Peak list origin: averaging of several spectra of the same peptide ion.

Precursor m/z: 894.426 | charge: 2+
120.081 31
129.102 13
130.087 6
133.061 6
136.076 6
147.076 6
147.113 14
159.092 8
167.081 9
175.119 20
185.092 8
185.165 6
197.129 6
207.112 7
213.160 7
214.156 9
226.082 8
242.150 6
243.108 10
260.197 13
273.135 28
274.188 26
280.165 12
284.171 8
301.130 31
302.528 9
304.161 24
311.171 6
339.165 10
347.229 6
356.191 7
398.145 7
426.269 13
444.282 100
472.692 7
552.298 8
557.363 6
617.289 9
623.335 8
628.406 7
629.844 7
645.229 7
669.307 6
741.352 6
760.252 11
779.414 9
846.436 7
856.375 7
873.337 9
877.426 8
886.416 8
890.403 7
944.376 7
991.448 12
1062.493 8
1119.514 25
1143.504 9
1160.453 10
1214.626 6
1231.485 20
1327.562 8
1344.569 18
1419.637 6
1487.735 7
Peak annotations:
ion	m/z
y1-18	129.102
y1-17	130.087
Y immonium	136.076
y1	147.113
PS-18 internal	167.081
PS internal	185.092
y2	260.197
a2	273.135
b2	301.130
y3	347.229
b3-18	398.145
y4-18	426.269
y4	444.282
b8^2	472.692
y5	557.363
y6	628.406
b5	645.229
b6	760.252
b7	873.337
b8	944.376
b10	1160.453
b11	1231.485
b12	1344.569
y14	1487.735
Best hit: HYDNDDLATDAIPSLK (prob. 99%)
Mods: none
Explained intensity: 48%

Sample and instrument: Species: Escherichia coli. Fragmentation was done with HCD.